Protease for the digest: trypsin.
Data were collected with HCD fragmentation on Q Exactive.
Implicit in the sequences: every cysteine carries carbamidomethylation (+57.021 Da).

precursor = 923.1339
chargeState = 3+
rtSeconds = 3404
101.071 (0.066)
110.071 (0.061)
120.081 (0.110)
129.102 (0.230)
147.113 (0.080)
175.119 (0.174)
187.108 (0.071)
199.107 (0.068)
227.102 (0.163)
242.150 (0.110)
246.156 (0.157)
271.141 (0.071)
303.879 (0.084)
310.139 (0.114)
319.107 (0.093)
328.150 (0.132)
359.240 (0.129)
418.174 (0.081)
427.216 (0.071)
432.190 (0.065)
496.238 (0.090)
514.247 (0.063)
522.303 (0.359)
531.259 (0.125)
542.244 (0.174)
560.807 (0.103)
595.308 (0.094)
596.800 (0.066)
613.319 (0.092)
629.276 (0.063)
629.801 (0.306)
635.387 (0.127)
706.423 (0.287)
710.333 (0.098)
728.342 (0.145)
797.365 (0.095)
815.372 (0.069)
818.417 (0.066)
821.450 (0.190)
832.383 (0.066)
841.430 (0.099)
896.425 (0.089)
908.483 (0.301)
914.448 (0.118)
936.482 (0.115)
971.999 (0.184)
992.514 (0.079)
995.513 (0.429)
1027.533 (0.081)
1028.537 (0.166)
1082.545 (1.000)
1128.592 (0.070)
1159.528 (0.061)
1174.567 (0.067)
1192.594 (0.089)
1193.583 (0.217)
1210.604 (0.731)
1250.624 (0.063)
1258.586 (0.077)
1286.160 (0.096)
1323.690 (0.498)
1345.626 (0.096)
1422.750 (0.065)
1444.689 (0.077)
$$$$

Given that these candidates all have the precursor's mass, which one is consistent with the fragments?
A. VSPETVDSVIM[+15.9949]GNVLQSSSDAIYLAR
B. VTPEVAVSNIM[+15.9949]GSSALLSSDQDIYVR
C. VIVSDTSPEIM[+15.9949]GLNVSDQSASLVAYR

Answer: A, VSPETVDSVIM[+15.9949]GNVLQSSSDAIYLAR. Matched ions (b and y): 23 for A, 2 for B and 1 for C.

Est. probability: 99%
Marked peaks:
Imm-Q: 101.07
y1: 175.12
b2: 187.11
internal-PE-CO: 199.11
internal-PE: 227.10
internal-LQ: 242.15
y2: 246.16
internal-GNV: 271.14
internal-PET-H2O: 310.14
internal-M[+15.9949]GN: 319.11
internal-PET: 328.15
y3: 359.24
internal-M[+15.9949]GNV: 418.17
internal-PETV: 427.22
internal-IM[+15.9949]GN: 432.19
b5-H2O: 496.24
b5: 514.25
y4: 522.30
internal-PETVD: 542.24
b6-H2O: 595.31
y11-H2O++: 596.80
b6: 613.32
internal-PETVDS: 629.28
y5: 635.39
y6: 706.42
b7-H2O: 710.33
b7: 728.34
b8-H2O: 797.37
b8: 815.37
y7: 821.45
y8: 908.48
b9: 914.45
y9: 995.51
b10: 1027.53
y10: 1082.55
b11: 1174.57
y11-H2O: 1192.59
y11-NH3: 1193.58
y11: 1210.60
y12: 1323.69
b13: 1345.63
y13: 1422.75
b14: 1444.69